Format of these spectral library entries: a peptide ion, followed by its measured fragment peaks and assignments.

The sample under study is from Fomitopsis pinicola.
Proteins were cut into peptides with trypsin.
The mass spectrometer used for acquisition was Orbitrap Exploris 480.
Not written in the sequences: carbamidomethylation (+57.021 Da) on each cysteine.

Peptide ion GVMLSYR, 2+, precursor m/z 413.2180
[120.081,93]
[129.102,570] (a2)
[136.076,105] (imm(Y))
[157.097,140] (b2)
[158.093,149] (y1-NH3)
[166.086,155]
[175.120,189] (y1)
[213.161,76]
[217.137,114]
[217.264,57]
[226.551,999]
[247.111,89]
[251.150,60]
[301.144,70]
[425.215,259] (y3)
[538.294,320] (y4)
[579.325,104]
[612.383,62]
[662.364,69]
[669.339,285] (y5)
How sure: strong

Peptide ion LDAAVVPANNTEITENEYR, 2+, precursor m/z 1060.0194
[126.370,51]
[130.832,50]
[165.747,53]
[169.356,47]
[169.596,59]
[186.173,47]
[204.436,51]
[226.538,531]
[226.571,247]
[229.118,84] (b2)
[242.151,69] (AAV internal)
[258.109,126] (DAA internal)
[300.156,121] (b3)
[328.185,81]
[341.219,65] (AAVV internal)
[357.177,240] (DAAV internal)
[371.193,227] (b4)
[373.206,50]
[425.239,62]
[442.264,97] (a5)
[456.247,70]
[470.262,275] (b5)
[569.323,50] (b6)
[581.260,97] (y4)
[767.358,58] (y13-NH3^2)
[775.855,68] (y13^2)
[776.374,75]
[811.365,76] (y6)
[924.441,83] (y7)
[1053.481,84] (y8)
[1533.685,132] (y13-NH3)
[1550.713,999] (y13)
[1649.789,156] (y14)
How sure: very strong